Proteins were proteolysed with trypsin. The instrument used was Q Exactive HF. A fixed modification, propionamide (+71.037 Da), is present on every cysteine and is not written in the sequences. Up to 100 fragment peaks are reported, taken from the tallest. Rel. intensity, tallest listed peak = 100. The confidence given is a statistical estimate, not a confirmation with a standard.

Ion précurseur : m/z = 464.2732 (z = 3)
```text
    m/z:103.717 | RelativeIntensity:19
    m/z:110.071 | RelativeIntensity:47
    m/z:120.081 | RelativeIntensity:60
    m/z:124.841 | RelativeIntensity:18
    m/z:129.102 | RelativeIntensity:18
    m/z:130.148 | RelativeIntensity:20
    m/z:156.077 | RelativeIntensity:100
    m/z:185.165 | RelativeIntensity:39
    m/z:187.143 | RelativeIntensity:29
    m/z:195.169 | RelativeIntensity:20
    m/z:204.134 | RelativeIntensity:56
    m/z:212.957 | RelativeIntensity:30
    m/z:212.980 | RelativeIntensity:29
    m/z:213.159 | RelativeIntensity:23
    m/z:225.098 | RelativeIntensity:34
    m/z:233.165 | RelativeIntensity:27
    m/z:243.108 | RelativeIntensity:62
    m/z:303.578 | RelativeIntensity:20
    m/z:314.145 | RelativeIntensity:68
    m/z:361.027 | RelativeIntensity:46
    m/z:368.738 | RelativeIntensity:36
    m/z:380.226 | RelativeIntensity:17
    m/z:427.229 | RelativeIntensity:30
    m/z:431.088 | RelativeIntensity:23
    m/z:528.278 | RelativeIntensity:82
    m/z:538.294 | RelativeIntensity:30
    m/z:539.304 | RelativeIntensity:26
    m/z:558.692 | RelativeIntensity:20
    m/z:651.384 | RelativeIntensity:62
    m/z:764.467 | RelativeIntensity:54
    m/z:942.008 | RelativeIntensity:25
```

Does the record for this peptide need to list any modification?
No reportable modification.

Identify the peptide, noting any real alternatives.
1. LLSHSLLVTLASH (99%)

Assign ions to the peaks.
156.077 y1; 528.278 y5; 314.145 y3; 243.108 y2; 651.384 b6; 764.467 b7; 110.071 immonium H; 185.165 LV-CO internal; 225.098 y2-H2O; 427.229 y4; 538.294 b5; 539.304 y10++; 213.159 LV internal

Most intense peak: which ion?
The annotation at m/z 156.077 is y1, which stands for the last residue (H), charge 1+.

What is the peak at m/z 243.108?
That peak, m/z 243.108, is y2: the last 2 residues (SH), charge 1+.

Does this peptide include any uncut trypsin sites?
There are none.